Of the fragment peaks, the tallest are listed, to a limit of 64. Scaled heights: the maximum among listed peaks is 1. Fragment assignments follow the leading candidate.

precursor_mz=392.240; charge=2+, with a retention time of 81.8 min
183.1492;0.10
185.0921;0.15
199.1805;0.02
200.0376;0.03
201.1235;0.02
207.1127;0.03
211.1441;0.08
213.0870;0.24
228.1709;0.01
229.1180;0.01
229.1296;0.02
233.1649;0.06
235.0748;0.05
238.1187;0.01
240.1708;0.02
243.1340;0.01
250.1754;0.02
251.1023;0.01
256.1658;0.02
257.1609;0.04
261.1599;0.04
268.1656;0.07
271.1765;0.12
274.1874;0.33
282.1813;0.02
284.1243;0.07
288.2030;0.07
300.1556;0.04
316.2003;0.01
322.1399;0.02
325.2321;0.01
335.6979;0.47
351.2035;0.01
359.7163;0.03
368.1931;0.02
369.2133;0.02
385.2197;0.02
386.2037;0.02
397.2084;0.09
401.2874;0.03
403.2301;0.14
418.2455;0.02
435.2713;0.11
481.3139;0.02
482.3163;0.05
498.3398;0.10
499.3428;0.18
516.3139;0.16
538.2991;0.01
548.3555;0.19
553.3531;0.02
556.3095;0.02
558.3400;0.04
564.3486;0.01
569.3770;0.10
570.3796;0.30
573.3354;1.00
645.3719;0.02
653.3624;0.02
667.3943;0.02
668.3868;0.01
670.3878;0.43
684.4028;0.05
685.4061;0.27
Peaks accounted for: 274.1874: y2 +VR | 403.2301: y3 +E | 516.3139: y4 +I | 573.3354: y5 +G | 670.3878: y6 +P | 335.6979: y6^2 | 211.1441: b2 +IP | 268.1656: b3 +G | 257.1609: y2-NH3 | 385.2197: y3-H2O | 386.2037: y3-NH3 | 556.3095: y5-NH3 | 653.3624: y6-NH3 | 183.1492: a2 | 240.1708: a3 | 201.1235: int(EV-CO) | 229.1180: int(EV) | 243.1340: int(IE) | 300.1556: int(GIE) | 397.2084: int(PGIE)
Best hit: IPGIEVR
Confidence: 99%
Modifications: none
Explained intensity: 53%
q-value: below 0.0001
Organism: Chlorobaculum tepidum
Observed mass: 782.465 Da

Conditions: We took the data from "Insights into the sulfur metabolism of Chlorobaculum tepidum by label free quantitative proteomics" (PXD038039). Organism of origin: Chlorobaculum tepidum TLS. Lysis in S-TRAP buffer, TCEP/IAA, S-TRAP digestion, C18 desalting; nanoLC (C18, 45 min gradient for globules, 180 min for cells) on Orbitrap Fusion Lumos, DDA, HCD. Recorded for this sample: material: whole cell lysate; time: 40 hours post incubation. Digest: trypsin. Peptides were fragmented with HCD.